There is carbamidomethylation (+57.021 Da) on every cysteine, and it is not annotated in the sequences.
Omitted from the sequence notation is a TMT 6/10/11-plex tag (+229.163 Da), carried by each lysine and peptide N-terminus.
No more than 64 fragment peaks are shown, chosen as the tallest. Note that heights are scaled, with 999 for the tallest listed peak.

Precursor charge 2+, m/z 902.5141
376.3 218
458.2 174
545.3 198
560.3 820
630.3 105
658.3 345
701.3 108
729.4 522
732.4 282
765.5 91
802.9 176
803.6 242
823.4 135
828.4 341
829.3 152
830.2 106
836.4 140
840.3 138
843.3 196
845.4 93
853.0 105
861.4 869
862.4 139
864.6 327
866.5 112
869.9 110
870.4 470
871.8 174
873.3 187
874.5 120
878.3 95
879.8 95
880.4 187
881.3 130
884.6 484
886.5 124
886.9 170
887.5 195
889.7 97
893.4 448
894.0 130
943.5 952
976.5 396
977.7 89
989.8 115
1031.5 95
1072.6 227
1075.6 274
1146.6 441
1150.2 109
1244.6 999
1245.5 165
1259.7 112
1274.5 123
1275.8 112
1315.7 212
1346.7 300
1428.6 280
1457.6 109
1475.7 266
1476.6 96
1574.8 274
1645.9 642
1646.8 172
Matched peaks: 376.3 y1, 560.3 y3, 732.4 y5, 861.4 y6, 976.5 y7, 1075.6 y8, 1146.6 y9, 1259.7 y10, 1346.7 y11, 1475.7 y12, 458.2 b2, 545.3 b3, 658.3 b4, 729.4 b5, 828.4 b6, 943.5 b7, 1072.6 b8, 1244.6 b10, 1315.7 b11, 1428.6 b12, 630.3 y10 2+ or a4, 893.4 precursor-H2O 2+, 829.3 b6 iso1, 862.4 y6 iso1, 977.7 y7 iso1, 1245.5 b10 iso1, 1476.6 y12 iso1
Assignment: VESLAVDEGDAIK
Estimated confidence: 99%
Other contenders: n/a
Molecular formula: C73[13C]8H136N16[15N]2O27; Monoisotopic mass: 1803.0031 Da; Bonds covered: 11 of 12; From protein: UPF0194 membrane protein YbhG (ybhG, Q8X7Y9); Residues: 55-67; Order taken from the database: G9-D10

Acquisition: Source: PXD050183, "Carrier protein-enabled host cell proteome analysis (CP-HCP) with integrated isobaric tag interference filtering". Origin (species): Escherichia coli. Recorded for this sample: strain: DH5-alpha; material: cell lysate digest; medium: LB broth. The digest was prepared with trypsin. Acquisition: CID on Orbitrap Fusion. Fragment m/z values are accurate only to about 0.5.